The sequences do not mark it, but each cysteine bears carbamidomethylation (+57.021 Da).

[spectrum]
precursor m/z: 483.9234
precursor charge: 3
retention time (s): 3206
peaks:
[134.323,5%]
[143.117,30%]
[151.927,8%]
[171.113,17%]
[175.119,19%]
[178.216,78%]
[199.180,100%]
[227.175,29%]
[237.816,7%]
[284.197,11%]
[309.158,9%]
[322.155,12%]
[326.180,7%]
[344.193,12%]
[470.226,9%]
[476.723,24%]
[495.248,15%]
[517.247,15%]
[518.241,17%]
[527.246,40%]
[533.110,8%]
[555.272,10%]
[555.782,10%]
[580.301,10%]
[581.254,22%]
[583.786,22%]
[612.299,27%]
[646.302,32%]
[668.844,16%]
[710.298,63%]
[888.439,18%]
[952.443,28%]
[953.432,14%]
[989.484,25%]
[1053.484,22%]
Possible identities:
1) LLGITK(gg)ECVM(ox)R (99%)
Precursor error: +0.3 ppm; Matched intensity: 77%; Backbone bonds with an ion: 9 of 10; Organism: Homo sapiens
Ions assigned: a(2) = 199.180, y(5) = 710.298, y(7)²⁺ = 527.246, y(5)-CH4SO = 646.302, internal LG-CO = 143.117, b(2) = 227.175, y(6) = 952.443, y(9)²⁺ = 612.299, y(7)-CH4SO = 989.484, y(6)²⁺ = 476.723, y(7) = 1053.484, y(4) = 581.254, y(8)²⁺ = 583.786, y(1) = 175.119, y(6)-CH4SO = 888.439, internal LG = 171.113, y(7)-H2O²⁺ = 518.241, y(10)²⁺ = 668.844, y(7)-CH4SO²⁺ = 495.248, y(2) = 322.155, internal TK(gg) = 344.193, b(3) = 284.197, y(9)-CH4SO²⁺ = 580.301

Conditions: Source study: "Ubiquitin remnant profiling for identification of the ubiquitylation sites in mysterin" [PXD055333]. Material from Homo sapiens was analysed. Recorded for this sample: strain: HEK293T; material: cells; extract: K-ε-GG ubiquitin remnant peptide enrichment. Proteins were subjected to digestion with trypsin. Mass spectrometer Orbitrap Fusion Lumos, fragmentation HCD.